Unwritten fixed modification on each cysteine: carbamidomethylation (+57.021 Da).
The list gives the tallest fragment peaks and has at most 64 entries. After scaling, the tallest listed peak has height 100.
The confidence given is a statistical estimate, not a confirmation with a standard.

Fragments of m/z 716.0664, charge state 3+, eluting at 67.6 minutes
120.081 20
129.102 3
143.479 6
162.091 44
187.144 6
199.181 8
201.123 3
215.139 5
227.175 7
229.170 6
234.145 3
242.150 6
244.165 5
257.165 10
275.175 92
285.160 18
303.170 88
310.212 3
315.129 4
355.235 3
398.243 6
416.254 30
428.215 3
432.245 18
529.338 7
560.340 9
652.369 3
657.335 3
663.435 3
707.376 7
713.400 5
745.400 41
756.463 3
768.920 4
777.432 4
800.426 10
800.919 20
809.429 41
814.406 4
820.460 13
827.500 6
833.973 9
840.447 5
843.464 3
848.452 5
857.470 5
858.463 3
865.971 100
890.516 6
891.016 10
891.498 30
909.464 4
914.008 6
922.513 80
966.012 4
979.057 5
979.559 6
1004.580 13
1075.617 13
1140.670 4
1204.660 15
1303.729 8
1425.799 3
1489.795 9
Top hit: [+42.0106]-FLILQGEVEAIALM[+15.9949]KPTSK (prob. 0.75)
Neutral mass: 2145.177 Da
Labelled peaks: Imm-F = 120.08, y_1-H2O+ = 129.10, a_1+ = 162.09, internal LI-CO = 199.18, internal LI = 227.18, y_2+ = 234.15, internal LQ = 242.15, a_2+ = 275.18, b_2-H2O+ = 285.16, b_2+ = 303.17, internal QGE = 315.13, internal ILQ = 355.24, b_3-H2O+ = 398.24, b_3+ = 416.25, internal LQGE = 428.22, y_4+ = 432.25, b_4+ = 529.34, y_5+ = 560.34, y_12++ = 652.37, y_6+ = 707.38, y_14-CH4SO++ = 713.40, y_14++ = 745.40, y_7-CH4SO+ = 756.46, y_15-CH4SO++ = 777.43, y_15-H2O++ = 800.43, y_15-NH3++ = 800.92, y_15++ = 809.43, y_7+ = 820.46, y_8-CH4SO+ = 827.50, y_16-CH4SO++ = 833.97, b_7+ = 843.46, y_16++ = 865.97, y_17-CH4SO++ = 890.52, y_17-CH4SO++ isotope = 891.02, y_8+ = 891.50, y_17-NH3++ = 914.01, y_17++ = 922.51, y_18++ = 979.06, y_18++ isotope = 979.56, y_9+ = 1004.58, y_10+ = 1075.62, y_11+ = 1204.66, y_12+ = 1303.73, y_14-CH4SO+ = 1425.80, y_14+ = 1489.80

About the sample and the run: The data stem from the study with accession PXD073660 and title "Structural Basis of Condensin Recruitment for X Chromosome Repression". organism=Caenorhabditis elegans. Sample details: treatment: BS3 cross-linking; dose: 0.5 mM BS3; extract: in-gel trypsin digest of cross-linked bands. The digesting enzyme was trypsin. The mass spectrometer was Orbitrap Ascend.